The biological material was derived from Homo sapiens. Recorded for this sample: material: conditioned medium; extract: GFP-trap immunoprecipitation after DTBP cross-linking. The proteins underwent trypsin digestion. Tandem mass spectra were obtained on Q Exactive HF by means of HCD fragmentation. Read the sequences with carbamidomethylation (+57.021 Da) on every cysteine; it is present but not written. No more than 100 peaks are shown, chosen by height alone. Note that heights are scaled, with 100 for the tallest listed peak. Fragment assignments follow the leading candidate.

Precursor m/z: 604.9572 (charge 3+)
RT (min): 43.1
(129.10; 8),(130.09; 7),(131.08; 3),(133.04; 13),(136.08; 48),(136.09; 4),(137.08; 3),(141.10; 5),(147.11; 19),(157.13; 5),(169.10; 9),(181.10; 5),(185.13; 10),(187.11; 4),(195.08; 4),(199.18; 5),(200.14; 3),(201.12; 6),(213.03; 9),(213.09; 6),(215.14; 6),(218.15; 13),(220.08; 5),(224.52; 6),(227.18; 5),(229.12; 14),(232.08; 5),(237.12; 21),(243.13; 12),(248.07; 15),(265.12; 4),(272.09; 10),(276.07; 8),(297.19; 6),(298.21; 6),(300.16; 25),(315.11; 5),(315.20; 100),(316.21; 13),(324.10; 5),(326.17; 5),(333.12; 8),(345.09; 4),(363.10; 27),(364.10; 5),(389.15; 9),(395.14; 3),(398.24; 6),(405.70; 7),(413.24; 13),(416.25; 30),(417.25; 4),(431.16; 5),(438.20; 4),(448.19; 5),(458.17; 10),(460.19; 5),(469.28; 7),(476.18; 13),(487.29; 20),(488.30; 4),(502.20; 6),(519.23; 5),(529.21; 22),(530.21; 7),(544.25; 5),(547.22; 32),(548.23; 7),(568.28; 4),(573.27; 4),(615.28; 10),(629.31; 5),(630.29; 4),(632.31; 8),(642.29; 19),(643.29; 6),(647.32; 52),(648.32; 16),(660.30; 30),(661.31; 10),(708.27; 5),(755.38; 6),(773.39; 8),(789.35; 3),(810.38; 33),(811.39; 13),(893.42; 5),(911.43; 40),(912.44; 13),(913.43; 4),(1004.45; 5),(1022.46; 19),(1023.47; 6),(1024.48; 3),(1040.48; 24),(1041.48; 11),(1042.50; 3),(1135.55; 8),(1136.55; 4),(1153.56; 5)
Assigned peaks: 147.11 -> y1 +K | 218.15 -> y2 +A | 315.20 -> y3 +P | 416.25 -> y4 +T | 487.29 -> y5 +A | 647.32 -> y6 +C | 810.38 -> y7 +Y | 405.70 -> y7^2 | 911.43 -> y8 +T | 1040.48 -> y9 +E | 1153.56 -> y10 +L | 248.07 -> b2 +SC | 363.10 -> b3 +D | 476.18 -> b4 +L | 547.22 -> b5 +A | 660.30 -> b6 +L | 773.39 -> b7 +L | 129.10 -> y1-H2O | 130.09 -> y1-NH3 | 200.14 -> y2-H2O | 201.12 -> y2-NH3 | 297.19 -> y3-H2O | 398.24 -> y4-H2O | 469.28 -> y5-H2O | 629.31 -> y6-H2O | 630.29 -> y6-NH3 | 893.42 -> y8-H2O | 1022.46 -> y9-H2O | 1135.55 -> y10-H2O | 568.28 -> y10-H2O^2 | 345.09 -> b3-H2O | 458.17 -> b4-H2O | 529.21 -> b5-H2O | 642.29 -> b6-H2O | 755.38 -> b7-H2O | 220.08 -> a2 | 448.19 -> a4 | 519.23 -> a5 | 632.31 -> a6 | 141.10 -> internal-PA-CO | 157.13 -> internal-LA-CO | 169.10 -> internal-PA | 185.13 -> internal-LA | 199.18 -> internal-LL-CO | 215.14 -> internal-LE-CO | 227.18 -> internal-LL | 229.12 -> internal-DL | 232.08 -> internal-CA | 237.12 -> internal-TY-CO | 243.13 -> internal-LE | 265.12 -> internal-TY | 276.07 -> internal-CD | 298.21 -> internal-LAL | 300.16 -> internal-DLA | 315.11 -> internal-CAT-H2O | 324.10 -> internal-YC | 333.12 -> internal-CAT | 389.15 -> internal-CDL | 395.14 -> internal-YCA | 413.24 -> internal-DLAL | 460.19 -> internal-CDLA | 133.04 -> immonium C(cam) | 136.08 -> immonium Y | 137.08 -> immonium Y 13C | 316.21 -> y3 13C | 364.10 -> b3 13C | 417.25 -> y4 13C | 488.30 -> y5 13C | 530.21 -> b5-H2O 13C | 548.23 -> b5 13C | 643.29 -> b6-H2O 13C | 648.32 -> y6 13C | 661.31 -> b6 13C | 811.39 -> y7 13C | 912.44 -> y8 13C | 1023.47 -> y9-H2O 13C | 1024.48 -> y9-H2O 13C2 | 1041.48 -> y9 13C | 1136.55 -> y10-H2O 13C
Peptide: SCDLALLETYCATPAK - 99%
Monoisotopic mass: 1811.8434 Da
From protein: Insulin-like growth factor 2 (IGF2, P01344)
Protein's organism: Homo sapiens
Measured neutral mass: 1811.850 Da